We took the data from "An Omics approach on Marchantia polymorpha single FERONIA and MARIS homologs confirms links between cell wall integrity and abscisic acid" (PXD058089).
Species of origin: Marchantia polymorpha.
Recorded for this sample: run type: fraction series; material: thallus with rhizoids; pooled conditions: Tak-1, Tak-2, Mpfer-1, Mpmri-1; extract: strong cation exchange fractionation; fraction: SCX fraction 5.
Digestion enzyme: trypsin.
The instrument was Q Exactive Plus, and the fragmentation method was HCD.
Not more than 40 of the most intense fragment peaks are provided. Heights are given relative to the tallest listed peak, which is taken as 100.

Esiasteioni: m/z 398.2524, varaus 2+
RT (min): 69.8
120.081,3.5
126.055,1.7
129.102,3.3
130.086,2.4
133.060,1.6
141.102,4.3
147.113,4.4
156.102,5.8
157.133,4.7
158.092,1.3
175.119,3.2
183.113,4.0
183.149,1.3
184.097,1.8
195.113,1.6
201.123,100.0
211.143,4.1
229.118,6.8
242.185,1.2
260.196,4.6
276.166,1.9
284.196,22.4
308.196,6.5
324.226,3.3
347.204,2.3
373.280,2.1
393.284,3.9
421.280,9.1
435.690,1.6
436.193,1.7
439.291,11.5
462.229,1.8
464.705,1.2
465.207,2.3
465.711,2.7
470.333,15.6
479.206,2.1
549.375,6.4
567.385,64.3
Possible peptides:
- DIPPLLK (prob. 0.99)
Mods: none
Error: +0.1 ppm
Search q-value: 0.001
Source protein: Uncharacterized protein (AXG93_537s1040, A0A176WE81)
Location: 196-202
Taxon: Marchantia polymorpha
Order taken from the database: D1-I2
Explained peaks: a2 at 201.123, y5 at 567.385, y5 2+ at 284.196, y4 at 470.333, int(IPPL) at 421.280, b2 at 229.118, int(IPP) at 308.196, y2 at 260.196, y1 at 147.113, int(IP) at 211.143, y1-H2O at 129.102, int(PLL) at 324.226, y1-NH3 at 130.086, y3 at 373.280, int(PP) at 195.113, int(IP-CO) at 183.149, y2-H2O at 242.185